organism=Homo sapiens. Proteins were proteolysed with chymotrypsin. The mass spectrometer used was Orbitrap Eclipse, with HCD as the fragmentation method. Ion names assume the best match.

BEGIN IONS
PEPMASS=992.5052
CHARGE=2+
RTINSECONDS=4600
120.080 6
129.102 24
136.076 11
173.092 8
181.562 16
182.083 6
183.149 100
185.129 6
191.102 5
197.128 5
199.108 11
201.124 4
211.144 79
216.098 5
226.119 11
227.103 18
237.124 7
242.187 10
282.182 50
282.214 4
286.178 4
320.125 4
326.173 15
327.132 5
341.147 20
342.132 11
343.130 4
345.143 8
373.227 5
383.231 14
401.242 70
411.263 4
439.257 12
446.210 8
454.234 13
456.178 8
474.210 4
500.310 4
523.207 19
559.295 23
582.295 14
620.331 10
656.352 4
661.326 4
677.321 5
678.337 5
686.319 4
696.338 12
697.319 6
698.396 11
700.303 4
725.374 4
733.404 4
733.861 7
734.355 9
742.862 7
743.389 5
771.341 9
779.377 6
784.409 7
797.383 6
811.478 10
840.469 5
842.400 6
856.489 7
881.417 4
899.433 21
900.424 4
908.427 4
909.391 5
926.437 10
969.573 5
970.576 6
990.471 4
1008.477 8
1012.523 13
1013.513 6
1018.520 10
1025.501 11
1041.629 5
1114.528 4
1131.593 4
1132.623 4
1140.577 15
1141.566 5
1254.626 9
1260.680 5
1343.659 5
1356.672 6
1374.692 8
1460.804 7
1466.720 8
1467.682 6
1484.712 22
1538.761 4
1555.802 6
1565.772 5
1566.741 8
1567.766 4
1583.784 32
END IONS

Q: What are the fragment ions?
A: y2 +AT (191.102), y4 +PI (401.242), y5 +V (500.310), b2 +LK (242.187), b5 +AMD (559.295), b6 +P (656.352), b7 +Q (784.409), b8 +D (899.433), b9 +L (1012.523), b10 +Q (1140.577), b11 +N (1254.626), b12(2+) +T (678.337), b13 +E (1484.712), b13(2+) (742.862), b14 +V (1583.784), y2-H2O (173.092), y3-H2O (286.178), y4-H2O (383.231), b8-H2O (881.417), b13-NH3 (1467.682), b13-H2O(2+) (733.861), b14-H2O (1565.772), b14-NH3 (1566.741), internal PIA (282.182), internal EVP (326.173), internal NTE-H2O (327.132), internal DPQ (341.147), internal NTE (345.143), internal EVPI (439.257), internal KAMD (446.210), internal PQDL (454.234), internal DPQD (456.178), internal PQDLQ (582.295), internal PQDLQN (696.338)

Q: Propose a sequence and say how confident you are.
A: LKAMDPQDLQNTEVPIAT (99%)